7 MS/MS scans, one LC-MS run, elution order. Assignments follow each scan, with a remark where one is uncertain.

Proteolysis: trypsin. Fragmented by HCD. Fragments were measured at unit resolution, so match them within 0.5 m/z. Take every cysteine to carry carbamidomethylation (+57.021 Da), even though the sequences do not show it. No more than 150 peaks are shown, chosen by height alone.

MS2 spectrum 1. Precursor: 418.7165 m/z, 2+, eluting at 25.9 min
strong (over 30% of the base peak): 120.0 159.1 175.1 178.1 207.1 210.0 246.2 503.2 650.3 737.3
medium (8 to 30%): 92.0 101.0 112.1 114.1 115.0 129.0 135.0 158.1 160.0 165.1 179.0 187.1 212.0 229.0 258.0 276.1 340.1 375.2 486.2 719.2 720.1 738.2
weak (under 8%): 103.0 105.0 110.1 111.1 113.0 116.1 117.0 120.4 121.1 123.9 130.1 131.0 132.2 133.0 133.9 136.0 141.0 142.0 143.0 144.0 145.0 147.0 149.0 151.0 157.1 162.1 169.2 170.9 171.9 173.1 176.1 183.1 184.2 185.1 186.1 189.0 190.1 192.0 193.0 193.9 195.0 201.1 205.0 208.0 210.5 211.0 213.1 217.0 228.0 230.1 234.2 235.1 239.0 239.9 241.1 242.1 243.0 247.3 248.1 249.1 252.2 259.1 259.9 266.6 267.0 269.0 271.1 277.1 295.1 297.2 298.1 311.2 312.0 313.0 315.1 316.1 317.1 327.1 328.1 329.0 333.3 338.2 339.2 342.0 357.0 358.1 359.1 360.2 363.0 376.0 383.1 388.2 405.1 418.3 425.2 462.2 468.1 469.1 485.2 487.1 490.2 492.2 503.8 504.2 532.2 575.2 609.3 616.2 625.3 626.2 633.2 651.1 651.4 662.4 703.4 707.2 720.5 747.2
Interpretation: VSFQEAR (prob. 99%)
Formula: C36H57N11O12
Matched intensity: 44%
Marked peaks: imm F at 120.0, y1-NH3 at 158.1, a2 at 159.1, y1 at 175.1, b2 at 187.1, y2-NH3 at 229.0, y2 at 246.2, y3 at 375.2, b4 at 462.2, y4-NH3 at 486.2, y4-NH3+i at 487.1, y4 at 503.2, y5 at 650.3, b6 at 662.4, y6 at 737.3, y6+i at 738.2

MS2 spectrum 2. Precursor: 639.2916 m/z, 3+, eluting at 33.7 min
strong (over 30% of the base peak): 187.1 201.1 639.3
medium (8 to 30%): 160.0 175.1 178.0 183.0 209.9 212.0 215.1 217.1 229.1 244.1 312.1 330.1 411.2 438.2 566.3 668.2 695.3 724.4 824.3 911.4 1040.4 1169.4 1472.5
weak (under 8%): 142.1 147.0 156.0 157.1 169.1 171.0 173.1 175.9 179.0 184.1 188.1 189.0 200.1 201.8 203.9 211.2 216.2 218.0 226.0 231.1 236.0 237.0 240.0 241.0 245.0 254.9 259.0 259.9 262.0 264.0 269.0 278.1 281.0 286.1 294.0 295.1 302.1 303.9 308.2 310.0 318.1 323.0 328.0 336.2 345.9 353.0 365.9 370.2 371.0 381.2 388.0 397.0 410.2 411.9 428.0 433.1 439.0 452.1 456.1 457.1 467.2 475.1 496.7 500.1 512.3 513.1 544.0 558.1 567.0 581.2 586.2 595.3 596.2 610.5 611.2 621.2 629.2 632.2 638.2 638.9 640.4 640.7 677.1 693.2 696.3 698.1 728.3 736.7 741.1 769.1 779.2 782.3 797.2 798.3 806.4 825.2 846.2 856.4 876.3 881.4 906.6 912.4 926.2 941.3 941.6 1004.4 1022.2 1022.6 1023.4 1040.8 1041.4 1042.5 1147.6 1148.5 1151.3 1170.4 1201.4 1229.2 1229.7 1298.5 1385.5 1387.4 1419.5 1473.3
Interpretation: DITLSSEEESEEGAGHPK selected as M+1 (prob. 99%)
Formula: C78H123N21O35
Matched intensity: 37%
Marked peaks: y1 at 147.0, a2 at 201.1, b2-NH3 at 212.0, b2 at 229.1, y2 at 244.1, a3 at 302.1, b3-H2O at 312.1, b3 at 330.1, y3 at 381.2, y4 at 438.2, y4+i at 439.0, y6 at 566.3, y7 at 695.3, y7+i at 696.3, y8 at 824.3, y8+i at 825.2, y9 at 911.4, y9+i at 912.4, b9 at 1004.4, y10 at 1040.4, y11 at 1169.4, y11+i at 1170.4, y12 at 1298.5, y13 at 1385.5, y14 at 1472.5

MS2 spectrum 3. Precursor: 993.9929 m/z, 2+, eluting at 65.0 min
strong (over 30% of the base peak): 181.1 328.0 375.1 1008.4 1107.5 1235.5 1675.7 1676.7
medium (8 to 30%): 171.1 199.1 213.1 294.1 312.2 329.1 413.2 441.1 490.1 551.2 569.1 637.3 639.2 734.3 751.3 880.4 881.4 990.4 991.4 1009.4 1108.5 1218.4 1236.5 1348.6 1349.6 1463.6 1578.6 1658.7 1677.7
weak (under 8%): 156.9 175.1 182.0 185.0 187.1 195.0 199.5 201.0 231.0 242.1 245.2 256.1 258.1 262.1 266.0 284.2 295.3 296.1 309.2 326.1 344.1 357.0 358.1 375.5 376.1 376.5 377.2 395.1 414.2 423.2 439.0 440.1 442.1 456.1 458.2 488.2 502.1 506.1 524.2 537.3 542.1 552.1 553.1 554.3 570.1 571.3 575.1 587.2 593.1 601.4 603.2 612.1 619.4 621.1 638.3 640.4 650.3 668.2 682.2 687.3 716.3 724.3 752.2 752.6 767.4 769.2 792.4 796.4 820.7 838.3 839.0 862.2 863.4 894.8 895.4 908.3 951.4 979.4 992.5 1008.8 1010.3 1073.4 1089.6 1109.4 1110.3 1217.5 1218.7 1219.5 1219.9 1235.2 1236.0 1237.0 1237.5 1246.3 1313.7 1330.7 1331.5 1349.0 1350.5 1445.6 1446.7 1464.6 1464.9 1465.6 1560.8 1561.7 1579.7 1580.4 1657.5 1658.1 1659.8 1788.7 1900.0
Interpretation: PTLPDDIQVQENFDLSR (prob. 99%)
Formula: C86H135N23O31
Matched intensity: 63%
Marked peaks: y1-H2O at 156.9, a2 at 171.1, y1 at 175.1, b2-H2O at 181.1, b2 at 199.1, y2 at 262.1, a3 at 284.2, b3-H2O at 294.1, b3 at 312.2, y3 at 375.1, y4 at 490.1, b5 at 524.2, b6-H2O at 621.1, y5 at 637.3, y5+i at 638.3, b6 at 639.2, b6+i at 640.4, a7 at 724.3, b7-H2O or y6-NH3 at 734.3, y6 at 751.3, y14^2 at 838.3, b8 or y7 at 880.4, b9 at 979.4, y8-H2O at 990.4, y8-NH3 at 991.4, y8-NH3+i at 992.5, y8 at 1008.4, y9 at 1107.5, y9+i at 1108.5, y10-H2O at 1217.5, b11-H2O or y10-NH3 at 1218.4, y10 at 1235.5, y11-NH3 at 1331.5, y11 at 1348.6, y12-H2O at 1445.6, y12-NH3 at 1446.7, y12 at 1463.6, y12+i at 1464.6, y13 at 1578.6, y13+i at 1579.7, y14-NH3 at 1658.7, y14-NH3+i at 1659.8, y14 at 1675.7, y14+i at 1676.7

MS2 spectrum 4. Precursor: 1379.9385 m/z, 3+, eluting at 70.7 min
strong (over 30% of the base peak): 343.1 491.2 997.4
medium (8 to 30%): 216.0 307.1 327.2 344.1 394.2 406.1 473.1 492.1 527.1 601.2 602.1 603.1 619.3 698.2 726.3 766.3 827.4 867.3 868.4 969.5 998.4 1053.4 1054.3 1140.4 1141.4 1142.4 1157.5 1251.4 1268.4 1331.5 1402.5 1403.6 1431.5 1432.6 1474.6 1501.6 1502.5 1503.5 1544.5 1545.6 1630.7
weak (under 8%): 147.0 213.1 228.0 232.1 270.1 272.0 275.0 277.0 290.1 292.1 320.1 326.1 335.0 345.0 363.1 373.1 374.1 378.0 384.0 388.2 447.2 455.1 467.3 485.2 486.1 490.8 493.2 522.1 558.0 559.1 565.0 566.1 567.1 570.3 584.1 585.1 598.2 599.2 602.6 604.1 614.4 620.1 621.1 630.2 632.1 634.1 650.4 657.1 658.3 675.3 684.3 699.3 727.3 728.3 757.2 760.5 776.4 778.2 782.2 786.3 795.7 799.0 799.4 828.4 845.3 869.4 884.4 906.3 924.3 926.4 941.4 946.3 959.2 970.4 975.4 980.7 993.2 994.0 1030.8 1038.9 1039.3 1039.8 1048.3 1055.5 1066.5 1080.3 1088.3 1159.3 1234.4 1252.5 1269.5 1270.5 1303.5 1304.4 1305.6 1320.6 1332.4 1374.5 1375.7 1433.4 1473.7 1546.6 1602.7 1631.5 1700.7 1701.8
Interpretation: unassigned

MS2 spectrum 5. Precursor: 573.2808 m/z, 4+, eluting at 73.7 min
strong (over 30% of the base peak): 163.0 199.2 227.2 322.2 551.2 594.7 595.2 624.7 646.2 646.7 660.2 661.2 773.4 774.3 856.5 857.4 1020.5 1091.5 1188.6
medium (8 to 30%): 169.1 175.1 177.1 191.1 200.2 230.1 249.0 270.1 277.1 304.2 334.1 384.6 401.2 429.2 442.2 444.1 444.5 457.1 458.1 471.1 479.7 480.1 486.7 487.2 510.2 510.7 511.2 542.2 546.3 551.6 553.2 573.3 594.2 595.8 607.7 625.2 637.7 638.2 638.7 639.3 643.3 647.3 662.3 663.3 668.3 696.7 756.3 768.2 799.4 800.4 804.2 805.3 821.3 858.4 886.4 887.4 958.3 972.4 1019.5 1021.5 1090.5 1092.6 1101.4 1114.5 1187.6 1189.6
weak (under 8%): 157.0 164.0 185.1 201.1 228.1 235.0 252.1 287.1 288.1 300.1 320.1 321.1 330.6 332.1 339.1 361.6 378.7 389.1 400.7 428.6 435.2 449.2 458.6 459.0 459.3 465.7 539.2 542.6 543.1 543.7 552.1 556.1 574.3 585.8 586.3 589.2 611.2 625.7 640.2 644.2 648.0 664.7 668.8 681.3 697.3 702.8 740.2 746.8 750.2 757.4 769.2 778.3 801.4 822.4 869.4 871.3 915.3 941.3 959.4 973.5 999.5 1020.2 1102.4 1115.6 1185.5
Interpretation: (carb)-FETDREHFADLLLSNHFR (prob. 55%)
Marked peaks: a1 at 163.0, y1 at 175.1, b1 at 191.1, y2-H2O at 304.2, b2 at 320.1, y2 at 322.2, y3-NH3 at 442.2, b7^2 at 479.7, b8^2 at 553.2, y5-NH3 at 643.3, y5-NH3+i at 644.2, b10^2 at 646.2, y5 at 660.2, y5+i at 661.2, y6-NH3 at 756.3, y6-NH3+i at 757.4, y6 at 773.4, y6+i at 774.3, b6 at 821.3, b6+i at 822.4, y7 at 886.4, b7 at 958.3, b7+i at 959.4, y8 at 999.5, y9 at 1114.5, y9+i at 1115.6, y10 at 1185.5

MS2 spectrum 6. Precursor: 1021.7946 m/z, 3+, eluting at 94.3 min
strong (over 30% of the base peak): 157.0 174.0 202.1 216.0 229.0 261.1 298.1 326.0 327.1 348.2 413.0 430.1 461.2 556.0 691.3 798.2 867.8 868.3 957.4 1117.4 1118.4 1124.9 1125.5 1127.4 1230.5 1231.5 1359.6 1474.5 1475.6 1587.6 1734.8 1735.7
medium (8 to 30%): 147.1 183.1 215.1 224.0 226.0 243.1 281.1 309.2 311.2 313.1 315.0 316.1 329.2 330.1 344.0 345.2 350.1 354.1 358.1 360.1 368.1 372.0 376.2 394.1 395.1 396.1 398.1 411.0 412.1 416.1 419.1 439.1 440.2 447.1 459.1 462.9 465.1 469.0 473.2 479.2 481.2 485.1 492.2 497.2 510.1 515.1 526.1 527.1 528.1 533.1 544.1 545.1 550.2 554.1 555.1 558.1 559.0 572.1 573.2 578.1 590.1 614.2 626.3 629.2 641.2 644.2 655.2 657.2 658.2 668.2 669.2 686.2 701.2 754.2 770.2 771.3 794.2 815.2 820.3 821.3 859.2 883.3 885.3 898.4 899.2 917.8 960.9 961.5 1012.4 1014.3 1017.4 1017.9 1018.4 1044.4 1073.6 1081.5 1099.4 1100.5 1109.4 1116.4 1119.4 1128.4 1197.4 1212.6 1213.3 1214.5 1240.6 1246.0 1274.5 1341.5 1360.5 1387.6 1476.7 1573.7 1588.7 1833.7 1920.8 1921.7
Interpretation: NSGD(-h2o)GCLESQLSVFLDEICHETELSNK (prob. 85%)
Formula: C127H199N35O49S2
Matched intensity: 43%
Marked peaks: y1 at 147.1, a2 at 174.0, b2 at 202.1, y2-H2O at 243.1, y2 at 261.1, y3 at 348.2, b5-NH3 at 396.1, b5 at 413.0, y4 at 461.2, y8^2 at 479.2, a6 at 545.1, y5 at 590.1, a7 at 658.2, b7-H2O at 668.2, b7-NH3 at 669.2, b7 at 686.2, y6 at 691.3, y13^2 at 794.2, b8-NH3 at 798.2, b8 at 815.2, y7 at 820.3, y7+i at 821.3, y14^2 at 867.8, b9-NH3 at 885.3, b17^2 or y15^2 at 917.8, y8 at 957.4, y16^2 at 960.9, b10-H2O at 1012.4, y17^2 at 1017.4, y18^2 at 1081.5, y9-H2O at 1099.4, y9 at 1117.4, y9+i at 1118.4, y19^2 at 1125.5, b12 or y10 at 1230.5, y21^2 at 1246.0, y11-H2O at 1341.5, y11 at 1359.6, y11+i at 1360.5, y12 at 1474.5, y12+i at 1475.6, y13 at 1587.6, y13+i at 1588.7, y14 at 1734.8, y14+i at 1735.7, b17 or y15 at 1833.7, y16 at 1920.8

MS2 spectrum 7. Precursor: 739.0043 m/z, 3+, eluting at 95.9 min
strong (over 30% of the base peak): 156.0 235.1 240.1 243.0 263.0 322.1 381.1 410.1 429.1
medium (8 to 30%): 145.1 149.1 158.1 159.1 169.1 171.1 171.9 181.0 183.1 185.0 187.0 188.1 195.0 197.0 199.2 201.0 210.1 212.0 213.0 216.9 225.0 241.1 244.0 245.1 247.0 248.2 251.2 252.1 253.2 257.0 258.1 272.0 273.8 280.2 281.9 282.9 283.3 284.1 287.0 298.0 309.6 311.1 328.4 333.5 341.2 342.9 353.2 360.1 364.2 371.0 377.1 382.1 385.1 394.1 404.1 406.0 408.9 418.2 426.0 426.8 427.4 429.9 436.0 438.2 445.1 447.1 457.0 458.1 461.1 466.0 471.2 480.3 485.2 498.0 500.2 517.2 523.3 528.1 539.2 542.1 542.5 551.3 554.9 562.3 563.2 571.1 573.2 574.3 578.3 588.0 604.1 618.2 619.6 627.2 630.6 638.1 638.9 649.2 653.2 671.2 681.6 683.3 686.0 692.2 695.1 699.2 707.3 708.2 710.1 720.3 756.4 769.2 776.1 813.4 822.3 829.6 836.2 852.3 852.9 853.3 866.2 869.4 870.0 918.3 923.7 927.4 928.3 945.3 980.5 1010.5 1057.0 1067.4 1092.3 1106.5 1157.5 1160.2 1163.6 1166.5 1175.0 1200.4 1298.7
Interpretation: FDFYFPTPAALCNEIWSH (prob. 99%)
Formula: C106H139N23O28S
Matched intensity: 23%
Marked peaks: y1 at 156.0, imm W at 159.1, y2-H2O at 225.0, a2 at 235.1, y2 at 243.0, b2 at 263.0, b3 at 410.1, y3 at 429.1, y4 at 542.1, b4 at 573.2, y11^2 at 649.2, y5 at 671.2, b5 at 720.3, b7 at 918.3, y7 at 945.3, b10 at 1157.5, y10 at 1200.4